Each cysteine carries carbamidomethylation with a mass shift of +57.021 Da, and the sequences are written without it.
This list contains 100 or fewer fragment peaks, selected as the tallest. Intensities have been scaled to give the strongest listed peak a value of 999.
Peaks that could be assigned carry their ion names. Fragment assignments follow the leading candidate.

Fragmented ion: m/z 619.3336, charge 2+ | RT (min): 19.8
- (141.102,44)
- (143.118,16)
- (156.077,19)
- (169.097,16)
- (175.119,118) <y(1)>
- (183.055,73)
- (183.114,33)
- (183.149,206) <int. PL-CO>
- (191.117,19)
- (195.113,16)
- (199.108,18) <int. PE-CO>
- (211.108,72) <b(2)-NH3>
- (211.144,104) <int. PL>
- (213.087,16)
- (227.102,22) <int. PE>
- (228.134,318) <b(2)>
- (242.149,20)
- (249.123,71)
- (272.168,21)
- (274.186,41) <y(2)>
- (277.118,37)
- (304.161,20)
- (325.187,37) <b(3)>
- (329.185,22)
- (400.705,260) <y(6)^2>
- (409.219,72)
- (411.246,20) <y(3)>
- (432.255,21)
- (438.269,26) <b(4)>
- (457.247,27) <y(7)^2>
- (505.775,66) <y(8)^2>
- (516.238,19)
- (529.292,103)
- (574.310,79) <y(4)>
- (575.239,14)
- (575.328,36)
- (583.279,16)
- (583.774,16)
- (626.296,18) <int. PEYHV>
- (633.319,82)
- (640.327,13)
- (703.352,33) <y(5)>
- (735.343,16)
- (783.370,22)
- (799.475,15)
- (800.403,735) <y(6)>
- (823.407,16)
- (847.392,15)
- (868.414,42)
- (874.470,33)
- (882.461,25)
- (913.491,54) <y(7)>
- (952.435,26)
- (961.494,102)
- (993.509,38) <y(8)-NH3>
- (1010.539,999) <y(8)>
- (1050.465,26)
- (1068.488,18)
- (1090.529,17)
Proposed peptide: [Acetyl]-GKPLPEYHVR [strong]
PTMs: acetylation on the N-terminus
Molecular formula: C57H88N16O15
Error: -7.2 ppm
Protein match: DNA-dependent protein kinase catalytic subunit (PRKDC, P78527)
Species: Homo sapiens
Residues whose order the peaks leave open: G1-K2

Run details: Sample origin: Homo sapiens. Sample conditions: run type: fraction series; strain: Jurkat; material: cell lysate; extract: ubiquitinated peptides (COFRADIC enrichment); method: Q Exactive. The enzyme used for digestion was trypsin. The fragmentation method was HCD.